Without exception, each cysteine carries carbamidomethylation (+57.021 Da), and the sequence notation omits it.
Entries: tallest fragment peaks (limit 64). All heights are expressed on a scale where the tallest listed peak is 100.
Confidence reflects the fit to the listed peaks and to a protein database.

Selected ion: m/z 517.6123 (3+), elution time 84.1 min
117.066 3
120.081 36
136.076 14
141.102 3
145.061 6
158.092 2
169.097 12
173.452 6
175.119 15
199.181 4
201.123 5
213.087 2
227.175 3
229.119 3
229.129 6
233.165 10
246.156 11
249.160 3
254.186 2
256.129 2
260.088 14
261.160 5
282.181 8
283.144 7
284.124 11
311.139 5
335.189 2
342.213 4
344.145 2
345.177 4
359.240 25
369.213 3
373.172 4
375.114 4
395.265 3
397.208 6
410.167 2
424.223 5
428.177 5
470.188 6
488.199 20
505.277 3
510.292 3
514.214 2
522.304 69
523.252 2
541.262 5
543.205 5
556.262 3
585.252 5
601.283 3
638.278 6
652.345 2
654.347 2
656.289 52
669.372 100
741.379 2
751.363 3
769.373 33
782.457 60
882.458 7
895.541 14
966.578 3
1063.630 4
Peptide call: SGDIDPAILFYLAR
Posterior probability: 0.99
Alternative assignments: none found
Mass error: +0.7 ppm | Bonds covered: 12 of 13 | From protein: Acetate kinase (ackA, A0AA86ALM5) | Position in protein: 244-257 | Measured neutral mass: 1549.815 Da
Matched peaks:
117.066 3 a(2)
120.081 36 F immonium
136.076 14 Y immonium
141.102 3 int. PA-CO
145.061 6 b(2)
158.092 2 y(1)-NH3
169.097 12 int. PA
173.452 6 ?
175.119 15 y(1)
199.181 4 int. IL-CO
201.123 5 int. DI-CO
213.087 2 int. DP
227.175 3 int. IL
229.119 3 int. DI
229.129 6 y(2)-NH3
233.165 10 int. LF-CO
246.156 11 y(2)
249.160 3 ?
254.186 2 ?
256.129 2 ?
260.088 14 b(3)
261.160 5 int. LF
282.181 8 int. PAI
283.144 7 int. FY-CO
284.124 11 int. DPA
311.139 5 int. FY
335.189 2 y(5)²⁺
342.213 4 y(3)-NH3
344.145 2 int. DID
345.177 4 a(4)
359.240 25 y(3)
369.213 3 ?
373.172 4 b(4)
375.114 4 ?
395.265 3 int. PAIL
397.208 6 int. IDPA
410.167 2 ?
424.223 5 int. LFY
428.177 5 ?
470.188 6 b(5)-H2O
488.199 20 b(5)
505.277 3 y(4)-NH3
510.292 3 ?
514.214 2 ?
522.304 69 y(4)
523.252 2 ?
541.262 5 ?
543.205 5 ?
556.262 3 ?
585.252 5 b(6)
601.283 3 ?
638.278 6 b(7)-H2O
652.345 2 y(5)-NH3
654.347 2 ?
656.289 52 b(7)
669.372 100 y(5)
741.379 2 a(8)
751.363 3 b(8)-H2O
769.373 33 b(8)
782.457 60 y(6)
882.458 7 b(9)
895.541 14 y(7)
966.578 3 y(8)
1063.630 4 y(9)

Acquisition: Species in the dataset: Sulfurospirillum multivorans and Sulfurospirillum cavolei NBRC 109482. Proteomics of Sulfurospirillum multivorans and Sulfurospirillum cavolei to study fermentative hydrogen production. Cells were grown on pyruvate alone (fermentation) or pyruvate with fumarate as electron acceptor (respiration), and their proteomes were compared to identify the hydrogenase and enzymes involved in fermentation. Sample details: material: cells; extract: crude extract, short SDS gel cleanup. The digesting enzyme was trypsin. Acquired on Orbitrap Fusion with HCD.